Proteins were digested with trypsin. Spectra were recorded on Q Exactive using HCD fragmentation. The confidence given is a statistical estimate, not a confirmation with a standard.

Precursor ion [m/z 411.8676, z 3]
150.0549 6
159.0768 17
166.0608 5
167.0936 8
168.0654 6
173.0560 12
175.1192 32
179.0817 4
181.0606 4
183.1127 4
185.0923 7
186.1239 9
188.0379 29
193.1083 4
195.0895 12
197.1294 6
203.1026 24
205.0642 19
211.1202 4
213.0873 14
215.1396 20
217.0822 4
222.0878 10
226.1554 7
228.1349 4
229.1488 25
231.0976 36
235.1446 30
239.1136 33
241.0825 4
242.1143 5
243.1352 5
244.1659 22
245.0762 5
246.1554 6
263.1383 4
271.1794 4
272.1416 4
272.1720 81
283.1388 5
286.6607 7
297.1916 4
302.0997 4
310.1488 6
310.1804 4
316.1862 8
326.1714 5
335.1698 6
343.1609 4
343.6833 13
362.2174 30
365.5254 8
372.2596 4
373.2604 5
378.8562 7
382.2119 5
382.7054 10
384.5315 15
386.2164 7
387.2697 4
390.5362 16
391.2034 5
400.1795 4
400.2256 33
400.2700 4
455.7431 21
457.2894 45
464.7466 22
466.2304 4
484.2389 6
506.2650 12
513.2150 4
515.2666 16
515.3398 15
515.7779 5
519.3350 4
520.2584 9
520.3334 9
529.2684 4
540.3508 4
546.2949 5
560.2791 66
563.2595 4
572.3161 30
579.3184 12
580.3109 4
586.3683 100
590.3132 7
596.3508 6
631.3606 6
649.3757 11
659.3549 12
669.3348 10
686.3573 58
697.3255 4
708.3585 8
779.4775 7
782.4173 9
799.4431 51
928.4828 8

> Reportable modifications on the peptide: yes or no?
Yes (oxidation on M2).

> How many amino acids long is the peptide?
11 residues in total.

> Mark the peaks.
175.1192 y1 +R, 272.1720 y2 +P, 400.2700 y3 +K, 457.2894 y4 +G, 229.1488 y4²⁺, 572.3161 y5 +D, 286.6607 y5²⁺, 686.3573 y6 +N, 343.6833 y6²⁺, 799.4431 y7 +L, 400.2256 y7²⁺, 928.4828 y8 +E, 464.7466 y8²⁺, 515.2666 y9²⁺ +T, 205.0642 b2 +GM[Oxidation], 669.3348 y6-NH3, 335.1698 y6-NH3²⁺, 782.4173 y7-NH3, 455.7431 y8-H2O²⁺, 506.2650 y9-H2O²⁺, 242.1143 b3-CH4SO, 484.2389 b5-CH4SO, 390.5362 parent-CH4SO³⁺, 343.1609 internal-LND

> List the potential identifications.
{"GM[Oxidation]TELNDGKPR": "very strong, 99%"}

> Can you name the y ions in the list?
y1, y2, y3, y4, y5, y6, y7, y8 and y9.

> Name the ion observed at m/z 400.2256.
The ion y7²⁺ accounts for m/z 400.2256: the last 7 residues (LNDGKPR), charge 2+.

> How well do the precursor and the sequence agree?
The error is -0.8 ppm, given a calculated m/z of 411.8679.